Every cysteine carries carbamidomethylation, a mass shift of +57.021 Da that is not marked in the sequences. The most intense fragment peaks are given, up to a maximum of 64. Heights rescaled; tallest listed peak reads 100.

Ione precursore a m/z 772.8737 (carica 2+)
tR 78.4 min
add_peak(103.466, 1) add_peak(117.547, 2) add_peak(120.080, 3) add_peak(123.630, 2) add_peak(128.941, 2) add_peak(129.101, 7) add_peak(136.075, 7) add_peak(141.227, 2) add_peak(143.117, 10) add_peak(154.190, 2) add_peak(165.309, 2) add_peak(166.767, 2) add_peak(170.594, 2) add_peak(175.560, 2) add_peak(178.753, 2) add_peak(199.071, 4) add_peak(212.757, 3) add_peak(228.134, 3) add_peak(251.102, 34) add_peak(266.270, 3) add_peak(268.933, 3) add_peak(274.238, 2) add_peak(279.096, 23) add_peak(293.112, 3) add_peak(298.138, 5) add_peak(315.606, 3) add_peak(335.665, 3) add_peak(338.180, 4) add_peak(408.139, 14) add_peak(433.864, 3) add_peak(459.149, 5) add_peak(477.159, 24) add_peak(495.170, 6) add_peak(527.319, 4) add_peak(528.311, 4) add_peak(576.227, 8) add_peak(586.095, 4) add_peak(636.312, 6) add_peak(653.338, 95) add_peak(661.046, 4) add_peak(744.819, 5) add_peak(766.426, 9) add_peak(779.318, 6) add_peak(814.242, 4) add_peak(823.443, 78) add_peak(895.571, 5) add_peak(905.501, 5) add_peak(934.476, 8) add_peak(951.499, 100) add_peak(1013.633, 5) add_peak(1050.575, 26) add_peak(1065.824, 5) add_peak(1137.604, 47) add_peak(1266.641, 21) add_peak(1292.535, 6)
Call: DYESVQGLPAFRY
Confidence: 99%
Molecular formula: C71H101N17O22
Calculated mass: 1543.7307 Da
Explained intensity: 81%
Cleavages seen: 8 of 12
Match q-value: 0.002
Source protein: Lysosome membrane protein 2 (SCARB2, Q14108)
Precursor neutral mass: 1543.733 Da
Residues the ladder does not order: D1-Y2, P9-F11, R12-Y13
Fragment ions:
120.08: immonium F
136.08: immonium Y
228.13: internal-VQ
251.10: a2
279.10: b2
293.11: internal-YE
338.18: y2
408.14: b3
477.16: b4-H2O
495.17: b4
576.23: b5-H2O
636.31: y5-NH3
653.34: y5
766.43: y6
779.32: b7
823.44: y7
934.48: y8-NH3
951.50: y8
1050.58: y9
1137.60: y10
1266.64: y11

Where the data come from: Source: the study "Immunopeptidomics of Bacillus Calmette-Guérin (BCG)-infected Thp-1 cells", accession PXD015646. PMA-differentiated THP-1 cells infected with BCG-GFP; lysis, immunoprecipitation with W6/32 (HLA class I), acid elution, RP-HPLC cleanup into two pooled fractions (odd/even); nanoLC-MS/MS on Orbitrap Fusion Lumos, HCD, searched with no enzyme specificity. Take into account that no protease digestion was applied to these peptides. Data acquired on Orbitrap Fusion Lumos.